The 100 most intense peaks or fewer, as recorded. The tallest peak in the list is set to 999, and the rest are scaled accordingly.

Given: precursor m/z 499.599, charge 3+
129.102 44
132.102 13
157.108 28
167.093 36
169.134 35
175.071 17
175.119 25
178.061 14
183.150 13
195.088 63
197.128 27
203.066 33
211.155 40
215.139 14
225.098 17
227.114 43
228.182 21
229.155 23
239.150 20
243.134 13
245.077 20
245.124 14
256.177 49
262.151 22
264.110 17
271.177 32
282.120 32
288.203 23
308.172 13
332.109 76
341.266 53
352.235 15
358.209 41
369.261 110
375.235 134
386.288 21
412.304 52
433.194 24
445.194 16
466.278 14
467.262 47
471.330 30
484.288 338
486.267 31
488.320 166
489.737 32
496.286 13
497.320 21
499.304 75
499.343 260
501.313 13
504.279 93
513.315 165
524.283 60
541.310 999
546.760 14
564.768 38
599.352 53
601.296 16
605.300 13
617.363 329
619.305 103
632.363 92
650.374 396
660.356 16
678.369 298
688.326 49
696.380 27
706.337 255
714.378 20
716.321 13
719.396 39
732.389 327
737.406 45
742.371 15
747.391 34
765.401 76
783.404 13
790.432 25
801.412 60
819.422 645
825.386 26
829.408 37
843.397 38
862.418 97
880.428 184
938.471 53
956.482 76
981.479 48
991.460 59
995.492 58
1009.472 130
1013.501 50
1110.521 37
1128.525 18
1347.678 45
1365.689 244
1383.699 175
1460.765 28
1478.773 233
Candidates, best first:
* RVLN(deam)GHSDEISRL	very strong, 99%
Mods: deamidation on N4
Theoretical neutral mass: 1495.7743 Da
Share of listed intensity explained: 74%
Backbone bonds with an ion: 11 of 12
Taxon: Caenorhabditis elegans
Order not shown by the fragments: R1-V2
Fragment annotation:
132.102 → y1
167.093 → internal-GH-CO
175.071 → internal-SD-CO
195.088 → internal-GH
203.066 → internal-SD
215.139 → internal-EI-CO
225.098 → internal-HS
228.182 → a2
239.150 → b2-NH3
243.134 → internal-EI
245.077 → internal-DE
256.177 → b2
262.151 → b5-H2O²⁺
264.110 → internal-GHS-H2O
271.177 → y2-NH3
282.120 → internal-GHS
288.203 → y2
332.109 → internal-SDE
341.266 → a3
352.235 → b3-NH3
358.209 → y3-NH3
369.261 → b3
375.235 → y3
445.194 → internal-SDEI
466.278 → b4-H2O
467.262 → b4-NH3
484.288 → b4
486.267 → internal-EISR
488.320 → y4
513.315 → a5
524.283 → b5-NH3
541.310 → b5
564.768 → y10²⁺
599.352 → y5-H2O
605.300 → b11²⁺
617.363 → y5
650.374 → a6
660.356 → b6-H2O
678.369 → b6
714.378 → y6-H2O
732.389 → y6
737.406 → a7
747.391 → b7-H2O
765.401 → b7
801.412 → y7-H2O
819.422 → y7
862.418 → b8-H2O
880.428 → b8
938.471 → y8-H2O
956.482 → y8
981.479 → a9
991.460 → b9-H2O
995.492 → y9-H2O
1009.472 → b9
1013.501 → y9
1110.521 → y10-H2O
1128.525 → y10
1347.678 → b12-H2O
1365.689 → b12

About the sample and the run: Sample source (organism): Caenorhabditis elegans. Sample details: strain: syp-4::ha(ie29); gfp::cosa-1(meIs8); genotype: HA-tagged SYP-4, GFP-tagged COSA-1; material: meiotic nuclei from germline; time: young adult (48 hours after L1); medium: peptone-enriched nematode growth medium with E. coli OP50; treatment: bait: anti-HA antibody (SYP-4::HA); extract: anti-HA immunoprecipitation, in-gel digestion. The proteins had been digested by chymotrypsin.